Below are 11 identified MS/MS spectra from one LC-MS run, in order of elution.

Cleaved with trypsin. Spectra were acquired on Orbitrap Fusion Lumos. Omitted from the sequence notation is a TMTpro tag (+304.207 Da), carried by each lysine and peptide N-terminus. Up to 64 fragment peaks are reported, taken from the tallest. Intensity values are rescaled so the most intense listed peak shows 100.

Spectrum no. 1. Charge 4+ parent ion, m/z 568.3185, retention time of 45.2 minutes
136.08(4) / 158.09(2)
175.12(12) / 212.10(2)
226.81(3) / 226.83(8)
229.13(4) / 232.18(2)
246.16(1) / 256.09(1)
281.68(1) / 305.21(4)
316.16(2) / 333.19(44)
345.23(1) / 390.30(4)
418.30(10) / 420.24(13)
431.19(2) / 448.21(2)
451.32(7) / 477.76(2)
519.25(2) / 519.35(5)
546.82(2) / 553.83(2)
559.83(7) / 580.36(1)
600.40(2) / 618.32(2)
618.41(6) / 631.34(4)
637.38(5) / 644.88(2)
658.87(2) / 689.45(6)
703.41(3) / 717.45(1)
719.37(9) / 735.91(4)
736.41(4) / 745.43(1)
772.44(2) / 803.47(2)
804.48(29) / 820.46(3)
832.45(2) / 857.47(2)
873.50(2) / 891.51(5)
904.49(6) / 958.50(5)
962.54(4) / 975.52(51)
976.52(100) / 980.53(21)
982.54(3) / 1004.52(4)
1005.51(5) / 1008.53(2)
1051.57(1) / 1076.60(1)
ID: DPNPHVRPVPGYGEK
Confidence in the match: 90%
Theoretical neutral mass: 2269.2464 Da
Precursor mass error: -0.7 ppm
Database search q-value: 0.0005
Order not shown by the fragments: P2-N3, P4-H5, V6-V9
Peaks accounted for: 420.24 [b1], 451.32 [y1], 637.38 [y3], 736.41 [b11++ M+1], 735.91 [b11++], 136.08 [Imm-Y], 305.21 [intact tag], 631.34 [b3], 820.46 [y12++], 703.41 [y10++], 658.87 [b9++], 477.76 [y6++], 857.47 [y5], 580.36 [y2], 281.68 [y2-H2O++]
Likely co-fragmented peptide: LTVADSAR, 2+, precursor 568.83. Ions: 175.12 [y1], 246.16 [y2], 333.19 [y3], 448.21 [y4], 519.25 [y5], 519.35 [b2], 618.32 [y6], 618.41 [b3], 689.45 [b4], 719.37 [y7], 804.48 [b5], 891.51 [b6]

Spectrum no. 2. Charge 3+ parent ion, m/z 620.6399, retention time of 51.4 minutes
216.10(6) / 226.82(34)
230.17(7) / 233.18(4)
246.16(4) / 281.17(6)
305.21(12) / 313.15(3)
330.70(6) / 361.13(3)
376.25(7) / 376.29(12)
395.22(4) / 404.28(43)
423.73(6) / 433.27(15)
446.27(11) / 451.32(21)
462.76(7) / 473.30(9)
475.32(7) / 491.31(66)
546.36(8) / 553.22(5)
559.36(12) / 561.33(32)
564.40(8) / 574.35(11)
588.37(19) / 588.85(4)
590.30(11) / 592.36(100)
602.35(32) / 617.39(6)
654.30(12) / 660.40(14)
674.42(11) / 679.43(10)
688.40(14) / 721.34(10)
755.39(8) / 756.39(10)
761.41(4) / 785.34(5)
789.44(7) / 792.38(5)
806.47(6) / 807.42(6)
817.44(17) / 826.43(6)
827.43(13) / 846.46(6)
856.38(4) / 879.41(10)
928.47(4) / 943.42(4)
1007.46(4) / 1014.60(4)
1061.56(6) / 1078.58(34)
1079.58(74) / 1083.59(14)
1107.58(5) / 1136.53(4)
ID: QQVEGASAMGQM[Oxidation]FR
Confidence in the match: 90%
Theoretical neutral mass: 1858.8990 Da
Precursor mass error: -0.6 ppm
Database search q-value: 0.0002
Order not shown by the fragments: G10-R14
Peaks accounted for: 561.33 [b2], 433.27 [b1], 660.40 [b3], 654.30 [y5], 305.21 [intact tag], 721.34 [y6-CH4SO], 879.41 [y8-CH4SO], 789.44 [b4], 846.46 [b5], 785.34 [y6], 792.38 [y7-CH4SO], 856.38 [y7], 943.42 [y8]
Likely co-fragmented peptide: AVAAGM[Oxidation]NPM[Oxidation]DLK, 3+, precursor 620.01. Ions: 451.32 [y1], 475.32 [b2], 546.36 [b3], 564.40 [y2], 617.39 [b4], 674.42 [b5], 679.43 [y3]

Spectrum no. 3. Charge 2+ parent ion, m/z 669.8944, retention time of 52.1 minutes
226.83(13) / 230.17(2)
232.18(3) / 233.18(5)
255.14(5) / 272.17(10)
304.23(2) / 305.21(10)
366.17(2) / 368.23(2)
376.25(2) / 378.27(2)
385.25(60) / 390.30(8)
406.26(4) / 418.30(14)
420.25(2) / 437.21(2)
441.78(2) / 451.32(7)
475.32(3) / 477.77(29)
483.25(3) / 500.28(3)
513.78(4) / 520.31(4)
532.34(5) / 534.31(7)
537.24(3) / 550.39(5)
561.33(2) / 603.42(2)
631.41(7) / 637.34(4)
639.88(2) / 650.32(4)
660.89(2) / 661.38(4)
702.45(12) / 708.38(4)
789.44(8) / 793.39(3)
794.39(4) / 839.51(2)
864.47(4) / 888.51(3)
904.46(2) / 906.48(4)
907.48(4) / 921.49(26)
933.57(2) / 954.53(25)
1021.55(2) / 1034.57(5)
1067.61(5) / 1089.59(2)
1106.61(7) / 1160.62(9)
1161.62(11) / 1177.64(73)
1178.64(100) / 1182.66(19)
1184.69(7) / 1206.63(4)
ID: IGGVAHDLPR
Confidence in the match: 99%
Theoretical neutral mass: 1337.7740 Da
Precursor mass error: +0.2 ppm
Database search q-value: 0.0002
Order not shown by the fragments: P9-R10
Peaks accounted for: 385.25 [y3], 477.77 [b7++], 921.49 [y9], 954.53 [b7], 418.30 [b1], 702.45 [b5], 305.21 [intact tag], 272.17 [y2], 390.30 [a1], 631.41 [b4], 534.31 [b8++], 255.14 [y2-NH3], 532.34 [b3], 1067.61 [b8], 708.38 [y6], 661.38 [prec-NH3++], 864.47 [y8], 637.34 [y5], 475.32 [b2], 500.28 [y4], 483.25 [y4-NH3], 420.25 [b6++], 368.23 [y3-NH3], 366.17 [internal HDL], 660.89 [prec-H2O++], 437.21 [internal AHDL], 839.51 [b6], 603.42 [a4], 904.46 [y9-NH3]

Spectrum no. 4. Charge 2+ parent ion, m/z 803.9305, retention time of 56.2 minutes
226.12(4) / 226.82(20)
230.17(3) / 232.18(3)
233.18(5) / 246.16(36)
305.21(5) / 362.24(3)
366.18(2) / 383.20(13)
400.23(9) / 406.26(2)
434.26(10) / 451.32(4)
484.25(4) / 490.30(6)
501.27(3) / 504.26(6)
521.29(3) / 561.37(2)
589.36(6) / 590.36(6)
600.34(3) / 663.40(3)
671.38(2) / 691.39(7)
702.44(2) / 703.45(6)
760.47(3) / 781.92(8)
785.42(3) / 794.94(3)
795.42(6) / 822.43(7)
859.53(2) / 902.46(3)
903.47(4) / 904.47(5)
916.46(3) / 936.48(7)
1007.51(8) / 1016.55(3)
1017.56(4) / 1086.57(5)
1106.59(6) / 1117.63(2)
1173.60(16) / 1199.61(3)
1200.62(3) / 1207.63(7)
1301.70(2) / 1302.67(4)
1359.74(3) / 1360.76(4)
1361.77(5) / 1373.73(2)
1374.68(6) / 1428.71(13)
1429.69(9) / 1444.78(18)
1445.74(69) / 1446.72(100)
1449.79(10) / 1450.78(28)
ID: ESGLMNAVTPQR
Confidence in the match: 99%
Theoretical neutral mass: 1605.8469 Da
Precursor mass error: -0.3 ppm
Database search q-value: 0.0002
Order not shown by the fragments: G3-L4, P10-R12
Peaks accounted for: 1173.60 [y11], 383.20 [y3-NH3], 434.26 [b1], 400.23 [y3], 1007.51 [b7], 1207.63 [b9], 936.48 [b6], 691.39 [b4], 822.43 [b5], 1106.59 [b8], 305.21 [intact tag], 1086.57 [y10], 484.25 [y4-NH3], 521.29 [b2], 785.42 [y7], 501.27 [y4], 916.46 [y8], 663.40 [a4], 600.34 [y5], 406.26 [a1], 671.38 [y6]

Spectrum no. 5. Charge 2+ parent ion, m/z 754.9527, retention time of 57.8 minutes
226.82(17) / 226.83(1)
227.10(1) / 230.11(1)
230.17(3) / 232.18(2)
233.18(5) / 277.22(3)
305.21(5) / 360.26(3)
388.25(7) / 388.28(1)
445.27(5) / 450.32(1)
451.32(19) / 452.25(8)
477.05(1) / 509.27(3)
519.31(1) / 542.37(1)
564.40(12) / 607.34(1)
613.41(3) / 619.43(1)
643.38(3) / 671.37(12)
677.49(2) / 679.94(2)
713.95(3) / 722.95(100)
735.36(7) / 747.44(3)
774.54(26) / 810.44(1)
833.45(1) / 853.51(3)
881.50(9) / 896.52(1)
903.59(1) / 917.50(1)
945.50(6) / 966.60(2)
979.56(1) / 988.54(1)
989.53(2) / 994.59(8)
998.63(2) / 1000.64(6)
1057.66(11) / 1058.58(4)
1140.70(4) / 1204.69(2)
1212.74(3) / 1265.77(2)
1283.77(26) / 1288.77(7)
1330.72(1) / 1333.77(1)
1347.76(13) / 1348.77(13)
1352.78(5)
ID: M[Oxidation]GPEPIIK
Confidence in the match: 99%
Theoretical neutral mass: 1507.8929 Da
Precursor mass error: -1.4 ppm
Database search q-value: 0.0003
Order not shown by the fragments: none
Peaks accounted for: 722.95 [prec-CH4SO++], 774.54 [y4], 451.32 [y1], 671.37 [b4-CH4SO], 564.40 [y2], 1057.66 [y7], 881.50 [b6-CH4SO], 452.25 [b1], 994.59 [b7-CH4SO], 735.36 [b4], 945.50 [b6], 1000.64 [y6], 445.27 [b2-CH4SO], 305.21 [intact tag], 1058.58 [b7], 509.27 [b2], 677.49 [y3], 903.59 [y5]

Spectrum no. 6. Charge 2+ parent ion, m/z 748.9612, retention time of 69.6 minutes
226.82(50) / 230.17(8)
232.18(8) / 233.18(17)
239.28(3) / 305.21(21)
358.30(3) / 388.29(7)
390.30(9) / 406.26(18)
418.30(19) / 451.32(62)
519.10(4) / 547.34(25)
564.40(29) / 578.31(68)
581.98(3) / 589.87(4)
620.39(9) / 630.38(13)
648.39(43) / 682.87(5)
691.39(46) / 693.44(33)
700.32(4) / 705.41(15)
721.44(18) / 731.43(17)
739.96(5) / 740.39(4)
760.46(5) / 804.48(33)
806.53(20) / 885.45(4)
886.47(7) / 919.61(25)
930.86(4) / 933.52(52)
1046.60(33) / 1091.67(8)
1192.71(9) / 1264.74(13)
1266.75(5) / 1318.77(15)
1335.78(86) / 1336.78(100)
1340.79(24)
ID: TGDLIEIK
Confidence in the match: 99%
Theoretical neutral mass: 1495.9107 Da
Precursor mass error: -1.9 ppm
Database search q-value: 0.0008
Order not shown by the fragments: G2-D3
Peaks accounted for: 578.31 [b3], 451.32 [y1], 933.52 [b6], 691.39 [b4], 1046.60 [b7], 693.44 [y3], 804.48 [b5], 564.40 [y2], 919.61 [y5], 305.21 [intact tag], 806.53 [y4], 406.26 [b1], 1091.67 [y7], 739.96 [prec-H2O++]

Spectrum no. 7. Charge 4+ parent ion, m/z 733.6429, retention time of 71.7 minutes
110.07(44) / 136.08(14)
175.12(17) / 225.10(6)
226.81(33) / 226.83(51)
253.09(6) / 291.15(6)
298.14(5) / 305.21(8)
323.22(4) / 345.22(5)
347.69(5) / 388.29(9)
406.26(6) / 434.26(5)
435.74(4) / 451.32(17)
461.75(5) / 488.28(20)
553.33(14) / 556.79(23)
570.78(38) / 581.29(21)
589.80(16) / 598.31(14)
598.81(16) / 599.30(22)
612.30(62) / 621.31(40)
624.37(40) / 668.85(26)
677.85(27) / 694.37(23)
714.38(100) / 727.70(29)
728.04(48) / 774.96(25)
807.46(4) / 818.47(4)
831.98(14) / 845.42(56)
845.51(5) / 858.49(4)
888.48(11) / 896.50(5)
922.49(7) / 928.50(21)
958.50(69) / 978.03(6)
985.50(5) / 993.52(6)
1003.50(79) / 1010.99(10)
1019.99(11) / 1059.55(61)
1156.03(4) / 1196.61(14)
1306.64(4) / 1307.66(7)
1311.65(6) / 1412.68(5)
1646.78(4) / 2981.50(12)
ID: EM[Oxidation]LLDAM[Oxidation]ENPEKYPQLTIR
Confidence in the match: 90%
Theoretical neutral mass: 2930.5379 Da
Precursor mass error: +1.6 ppm
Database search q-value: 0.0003
Order not shown by the fragments: P10-I18
Peaks accounted for: 774.96 [y10++], 694.37 [b3], 581.29 [b2], 175.12 [y1], 136.08 [Imm-Y], 831.98 [y11++], 305.21 [intact tag], 922.49 [b5], 406.26 [a1], 993.52 [b6], 434.26 [b1], 896.50 [y12++], 807.46 [b4], 858.49 [b5-CH4SO]

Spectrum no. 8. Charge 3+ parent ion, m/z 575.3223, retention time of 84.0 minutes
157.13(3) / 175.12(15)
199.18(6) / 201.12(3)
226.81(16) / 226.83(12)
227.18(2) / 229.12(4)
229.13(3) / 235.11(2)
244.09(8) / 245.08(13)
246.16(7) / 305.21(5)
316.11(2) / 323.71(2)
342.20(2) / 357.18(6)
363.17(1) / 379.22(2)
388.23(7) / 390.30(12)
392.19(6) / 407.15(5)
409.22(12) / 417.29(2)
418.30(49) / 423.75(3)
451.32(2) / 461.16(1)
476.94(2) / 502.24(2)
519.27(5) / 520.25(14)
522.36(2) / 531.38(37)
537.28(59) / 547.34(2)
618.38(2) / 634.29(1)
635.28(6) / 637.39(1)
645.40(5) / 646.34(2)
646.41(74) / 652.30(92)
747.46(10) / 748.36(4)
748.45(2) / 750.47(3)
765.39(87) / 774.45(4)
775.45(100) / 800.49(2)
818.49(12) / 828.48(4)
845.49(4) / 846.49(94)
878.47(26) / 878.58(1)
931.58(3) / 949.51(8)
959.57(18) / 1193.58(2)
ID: LIDEALLDQYAR
Confidence in the match: 99%
Theoretical neutral mass: 1722.9477 Da
Precursor mass error: -1.5 ppm
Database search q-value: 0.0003
Order not shown by the fragments: none
Peaks accounted for: 775.45 [b4], 846.49 [b5], 652.30 [y5], 765.39 [y6], 646.41 [b3], 537.28 [y4], 418.30 [b1], 531.38 [b2], 878.47 [y7], 959.57 [b6], 175.12 [y1], 520.25 [y4-NH3], 245.08 [internal DE], 409.22 [y3], 390.30 [a1], 818.49 [a5], 949.51 [y8], 244.09 [internal DQ], 246.16 [y2], 635.28 [y5-NH3], 392.19 [y3-NH3], 357.18 [internal LDQ], 199.18 [internal LL-CO], 305.21 [intact tag], 519.27 [y4-H2O], 407.15 [internal DQY], 229.12 [internal ID], 748.36 [y6-NH3], 828.48 [b5-H2O], 229.13 [y2-NH3], 931.58 [a6], 201.12 [internal ID-CO], 342.20 [internal LLD], 235.11 [internal YA], 227.18 [internal LL], 1193.58 [y10], 316.11 [internal DEA], 634.29 [y5-H2O], 363.17 [internal QYA]

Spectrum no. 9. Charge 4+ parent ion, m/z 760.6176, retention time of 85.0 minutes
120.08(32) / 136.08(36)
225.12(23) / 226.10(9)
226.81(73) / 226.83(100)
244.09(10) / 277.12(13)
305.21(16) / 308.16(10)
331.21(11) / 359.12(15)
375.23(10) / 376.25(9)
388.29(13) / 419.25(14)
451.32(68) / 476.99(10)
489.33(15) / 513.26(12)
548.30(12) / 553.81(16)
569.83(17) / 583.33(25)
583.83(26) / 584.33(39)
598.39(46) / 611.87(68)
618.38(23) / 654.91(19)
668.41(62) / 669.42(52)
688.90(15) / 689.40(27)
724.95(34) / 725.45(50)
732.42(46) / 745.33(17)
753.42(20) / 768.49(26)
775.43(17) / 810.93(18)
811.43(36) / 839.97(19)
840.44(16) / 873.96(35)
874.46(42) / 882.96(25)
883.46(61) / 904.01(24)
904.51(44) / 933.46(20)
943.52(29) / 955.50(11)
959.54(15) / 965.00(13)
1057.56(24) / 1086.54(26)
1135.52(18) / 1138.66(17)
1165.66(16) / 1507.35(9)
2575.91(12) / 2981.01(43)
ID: ALEGGINFFDTANSYSDGSSEEIVGR
Confidence in the match: 90%
Theoretical neutral mass: 3038.4430 Da
Precursor mass error: -0.6 ppm
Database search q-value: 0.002
Order not shown by the fragments: I6-N7, F8-Y15, S16-D17, G18-I23, V24-R26
Peaks accounted for: 732.42 [b5], 136.08 [Imm-Y], 120.08 [Imm-F], 618.38 [b3], 933.46 [y9], 1135.52 [y11], 305.21 [intact tag], 959.54 [b7], 489.33 [b2], 331.21 [y3], 376.25 [b1]

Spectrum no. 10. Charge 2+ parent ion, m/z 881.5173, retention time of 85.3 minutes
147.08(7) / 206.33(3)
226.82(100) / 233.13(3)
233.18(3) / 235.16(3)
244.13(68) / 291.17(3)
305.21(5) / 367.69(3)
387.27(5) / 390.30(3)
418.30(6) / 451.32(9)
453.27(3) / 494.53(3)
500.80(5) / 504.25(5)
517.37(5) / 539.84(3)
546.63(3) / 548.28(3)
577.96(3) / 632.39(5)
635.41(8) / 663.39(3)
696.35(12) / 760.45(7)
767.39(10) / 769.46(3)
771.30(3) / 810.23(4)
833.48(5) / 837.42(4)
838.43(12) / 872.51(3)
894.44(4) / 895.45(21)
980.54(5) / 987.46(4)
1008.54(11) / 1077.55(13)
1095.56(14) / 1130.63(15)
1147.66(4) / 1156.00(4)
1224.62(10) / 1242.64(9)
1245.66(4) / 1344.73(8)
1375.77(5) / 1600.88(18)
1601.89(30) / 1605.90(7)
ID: LVDTATLEVEVLR
Confidence in the match: 90%
Theoretical neutral mass: 1761.0209 Da
Precursor mass error: -0.5 ppm
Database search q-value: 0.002
Order not shown by the fragments: T4-E8, V9-E10, V11-R13
Peaks accounted for: 1130.63 [y10], 1344.73 [y12], 418.30 [b1], 387.27 [y3], 517.37 [b2], 1375.77 [b10], 305.21 [intact tag], 632.39 [b3], 1147.66 [b8], 1245.66 [y11], 872.51 [prec-H2O++], 390.30 [a1]

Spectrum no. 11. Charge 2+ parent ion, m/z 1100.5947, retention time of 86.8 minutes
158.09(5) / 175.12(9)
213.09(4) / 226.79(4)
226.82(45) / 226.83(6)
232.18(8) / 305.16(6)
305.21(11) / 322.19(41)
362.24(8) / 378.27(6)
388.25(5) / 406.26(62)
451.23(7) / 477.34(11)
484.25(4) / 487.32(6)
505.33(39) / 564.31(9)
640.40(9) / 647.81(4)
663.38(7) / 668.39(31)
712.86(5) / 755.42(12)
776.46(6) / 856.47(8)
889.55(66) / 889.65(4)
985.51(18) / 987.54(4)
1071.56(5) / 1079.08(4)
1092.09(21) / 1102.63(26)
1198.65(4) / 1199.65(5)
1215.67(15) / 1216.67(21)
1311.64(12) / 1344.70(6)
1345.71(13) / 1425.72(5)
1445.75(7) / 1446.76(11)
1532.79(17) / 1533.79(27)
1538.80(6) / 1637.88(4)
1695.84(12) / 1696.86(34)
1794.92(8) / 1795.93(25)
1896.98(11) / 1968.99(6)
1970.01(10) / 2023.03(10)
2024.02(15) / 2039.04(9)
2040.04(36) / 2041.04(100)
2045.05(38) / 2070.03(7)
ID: TVYSTENPDLLVLEFR
Confidence in the match: 99%
Theoretical neutral mass: 2199.1748 Da
Precursor mass error: +0.0 ppm
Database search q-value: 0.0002
Order not shown by the fragments: N7-D9
Peaks accounted for: 889.55 [y7], 406.26 [b1], 322.19 [y2], 505.33 [b2], 668.39 [b3], 1533.79 [y13 M+1], 1216.67 [y10 M+1], 985.51 [b6], 1532.79 [y13], 1215.67 [y10], 755.42 [b4], 1311.64 [b9], 1695.84 [y14], 1446.76 [y12 M+1], 305.21 [intact tag], 477.34 [a2], 640.40 [a3], 175.12 [y1], 564.31 [y4], 856.47 [b5], 1794.92 [y15], 663.38 [y5], 1445.75 [y12], 451.23 [y3], 378.27 [a1], 305.16 [y2-NH3], 487.32 [b2-H2O], 1344.70 [y11], 776.46 [y6], 158.09 [y1-NH3], 1199.65 [y10-NH3 M+1], 987.54 [y8-NH3], 213.09 [internal PD], 1198.65 [y10-NH3]